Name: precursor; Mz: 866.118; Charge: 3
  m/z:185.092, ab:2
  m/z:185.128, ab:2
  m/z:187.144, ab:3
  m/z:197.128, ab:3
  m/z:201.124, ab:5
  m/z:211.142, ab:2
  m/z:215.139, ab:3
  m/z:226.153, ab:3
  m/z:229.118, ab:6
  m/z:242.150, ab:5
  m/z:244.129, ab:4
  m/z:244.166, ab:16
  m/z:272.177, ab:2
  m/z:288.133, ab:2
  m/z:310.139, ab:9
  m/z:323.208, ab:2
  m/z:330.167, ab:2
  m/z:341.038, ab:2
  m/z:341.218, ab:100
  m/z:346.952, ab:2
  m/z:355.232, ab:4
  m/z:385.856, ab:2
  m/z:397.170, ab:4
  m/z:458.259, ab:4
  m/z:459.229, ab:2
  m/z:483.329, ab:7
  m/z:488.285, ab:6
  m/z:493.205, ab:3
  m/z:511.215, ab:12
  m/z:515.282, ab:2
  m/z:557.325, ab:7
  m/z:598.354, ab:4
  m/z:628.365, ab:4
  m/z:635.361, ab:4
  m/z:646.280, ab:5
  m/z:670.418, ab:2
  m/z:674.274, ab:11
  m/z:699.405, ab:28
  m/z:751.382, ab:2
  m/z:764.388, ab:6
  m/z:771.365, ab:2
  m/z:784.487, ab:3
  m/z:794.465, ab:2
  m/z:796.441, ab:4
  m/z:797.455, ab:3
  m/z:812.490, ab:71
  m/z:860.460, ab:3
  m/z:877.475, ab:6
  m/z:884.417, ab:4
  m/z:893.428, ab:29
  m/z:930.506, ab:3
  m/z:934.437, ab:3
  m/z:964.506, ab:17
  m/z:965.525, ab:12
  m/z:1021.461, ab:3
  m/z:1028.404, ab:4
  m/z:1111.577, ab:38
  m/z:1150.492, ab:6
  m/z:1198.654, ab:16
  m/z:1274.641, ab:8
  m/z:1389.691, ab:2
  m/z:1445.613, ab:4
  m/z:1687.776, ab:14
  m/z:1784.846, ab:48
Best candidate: ITDKVAALPPDSNYFSLEFFPPK [very high]
Explained intensity: 78% | Protein's organism: Sordaria macrospora | Precursor neutral mass: 2595.332 Da | Residues the ladder does not order: I1-T2, P10-N13, P22-K23
Fragment annotation:
| m/z | ion |
|---|---|
| 185.128 | int. AL |
| 187.144 | a2 |
| 197.128 | b2-H2O |
| 201.124 | int. SL |
| 211.142 | int. LP |
| 215.139 | b2 |
| 226.153 | y2-H2O |
| 242.150 | int. VAA |
| 244.129 | int. DK |
| 244.166 | y2 |
| 310.139 | int. PPD |
| 323.208 | y3-H2O |
| 330.167 | b3 |
| 341.218 | y3 |
| 355.232 | int. VAAL |
| 397.170 | int. PPDS |
| 458.259 | b4 |
| 488.285 | y4 |
| 511.215 | int. PPDSN |
| 557.325 | b5 |
| 628.365 | b6 |
| 635.361 | y5 |
| 674.274 | int. PPDSNY |
| 699.405 | b7 |
| 764.388 | y6 |
| 784.487 | a8 |
| 794.465 | b8-H2O |
| 812.490 | b8 |
| 860.460 | y7-NH3 |
| 877.475 | y7 |
| 884.417 | y15-NH3²⁺ |
| 964.506 | y8 |
| 1111.577 | y9 |
| 1274.641 | y10 |
| 1687.776 | y14 |
| 1784.846 | y15 |

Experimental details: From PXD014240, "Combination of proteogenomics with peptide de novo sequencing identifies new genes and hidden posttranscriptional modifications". Species sampled: Sordaria macrospora. Sample conditions: strain: R19027 (wild type); genotype: wild type; genome: PRJNA391581; material: mycelium; time: 7 days; medium: BMM liquid medium; method: trypsin digestion, pH 8. Proteins were subjected to digestion with trypsin.